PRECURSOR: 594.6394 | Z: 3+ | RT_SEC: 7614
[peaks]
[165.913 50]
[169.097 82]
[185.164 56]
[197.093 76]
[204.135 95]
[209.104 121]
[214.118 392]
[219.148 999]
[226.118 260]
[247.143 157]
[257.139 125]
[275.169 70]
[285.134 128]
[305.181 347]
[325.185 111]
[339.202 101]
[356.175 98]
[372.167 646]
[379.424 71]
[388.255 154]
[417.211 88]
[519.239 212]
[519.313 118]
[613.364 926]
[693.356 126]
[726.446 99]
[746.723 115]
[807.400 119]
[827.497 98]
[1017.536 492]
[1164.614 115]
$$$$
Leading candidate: FVYAHFPINC(pam)TITGK (high, 90%)
Mods: propionamide on C10
Molecular formula: C84H124N20O21S
Measured neutral mass: 1780.896 Da
Assigned peaks: y2 = 204.135; y3 = 305.181; y5 = 519.313; y6 = 693.356; y7 = 807.400; y9 = 1017.536; y10 = 1164.614; b2 = 247.143; a2 = 219.148; internal-PIN = 325.185; internal-YAH = 372.167

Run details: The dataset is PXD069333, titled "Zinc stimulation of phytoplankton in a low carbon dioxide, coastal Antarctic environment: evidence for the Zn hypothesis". The sample: organism: marine phytoplankton community (marine metagenome); material: seawater particulate biomass on GFF filter; setting: coastal Antarctic surface ocean, shipboard incubation. Protein cleavage by trypsin. Measurements were performed with Orbitrap Fusion as the instrument.